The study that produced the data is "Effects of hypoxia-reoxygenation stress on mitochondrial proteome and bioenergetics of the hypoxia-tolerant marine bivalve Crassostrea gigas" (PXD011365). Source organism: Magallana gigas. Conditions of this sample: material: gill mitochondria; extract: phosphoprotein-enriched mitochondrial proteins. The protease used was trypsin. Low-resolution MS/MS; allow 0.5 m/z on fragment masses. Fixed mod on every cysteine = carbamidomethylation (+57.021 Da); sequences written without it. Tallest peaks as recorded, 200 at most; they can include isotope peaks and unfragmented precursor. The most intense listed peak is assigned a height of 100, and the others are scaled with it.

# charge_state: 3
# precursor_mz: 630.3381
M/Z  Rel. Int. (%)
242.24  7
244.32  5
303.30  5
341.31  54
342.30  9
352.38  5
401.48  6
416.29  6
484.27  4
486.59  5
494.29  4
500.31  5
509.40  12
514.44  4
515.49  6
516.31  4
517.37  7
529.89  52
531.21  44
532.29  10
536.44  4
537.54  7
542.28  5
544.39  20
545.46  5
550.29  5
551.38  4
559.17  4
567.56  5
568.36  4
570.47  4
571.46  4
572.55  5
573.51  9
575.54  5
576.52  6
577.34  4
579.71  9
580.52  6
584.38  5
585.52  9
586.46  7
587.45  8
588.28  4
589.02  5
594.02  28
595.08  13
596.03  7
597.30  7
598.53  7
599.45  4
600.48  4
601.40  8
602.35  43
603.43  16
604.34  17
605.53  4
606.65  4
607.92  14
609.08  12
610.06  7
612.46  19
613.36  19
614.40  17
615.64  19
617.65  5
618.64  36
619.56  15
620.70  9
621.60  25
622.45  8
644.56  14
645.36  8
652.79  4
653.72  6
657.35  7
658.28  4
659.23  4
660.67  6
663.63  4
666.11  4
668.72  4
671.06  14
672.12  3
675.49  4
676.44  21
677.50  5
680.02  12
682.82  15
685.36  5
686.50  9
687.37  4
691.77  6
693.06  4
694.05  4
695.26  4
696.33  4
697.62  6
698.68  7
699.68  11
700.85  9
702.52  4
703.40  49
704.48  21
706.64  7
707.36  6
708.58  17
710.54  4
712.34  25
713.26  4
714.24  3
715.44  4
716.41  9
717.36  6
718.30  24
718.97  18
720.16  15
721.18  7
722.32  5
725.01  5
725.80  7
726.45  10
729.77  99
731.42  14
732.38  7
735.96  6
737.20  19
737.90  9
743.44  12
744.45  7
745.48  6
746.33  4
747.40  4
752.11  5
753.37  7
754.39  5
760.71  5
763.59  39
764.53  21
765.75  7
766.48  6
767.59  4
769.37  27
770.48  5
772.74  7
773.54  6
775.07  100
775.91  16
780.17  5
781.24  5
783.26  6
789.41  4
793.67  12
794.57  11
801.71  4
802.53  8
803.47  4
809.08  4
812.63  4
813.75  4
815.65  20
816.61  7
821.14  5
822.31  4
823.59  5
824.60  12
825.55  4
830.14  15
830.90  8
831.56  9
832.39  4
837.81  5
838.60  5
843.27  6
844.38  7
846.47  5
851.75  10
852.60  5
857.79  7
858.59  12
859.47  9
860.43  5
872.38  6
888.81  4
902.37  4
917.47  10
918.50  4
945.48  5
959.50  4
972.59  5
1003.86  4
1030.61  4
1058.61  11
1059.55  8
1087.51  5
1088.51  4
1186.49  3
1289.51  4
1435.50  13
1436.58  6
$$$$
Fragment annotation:
b2	242.24
y3	416.29
y4	531.21
y4 isotope	532.29
b9^2	544.39
b10^2	594.02
b5	597.30
y5	602.35
y5 isotope	603.43
b11^2	644.56
b12-18^2	671.06
b12^2	680.02
y6	703.40
y6 isotope	704.48
b6-17	743.44
b6-17 isotope	744.45
y7	802.53
y7 isotope	803.47
y14^2	824.60
y8	917.47
y8 isotope	918.50
b8	972.59
y9	1030.61
b9	1087.51
Proposed sequence: LKPEEYVLDVTADLQR [99%]
Modified residues: none
Chemical formula: C84H137N21O28
Mass error: -0.9 ppm
Observed mass: 1887.992 Da
Stretches of unproven order: L1-K2, P3-E5, Y6-V7, L14-R16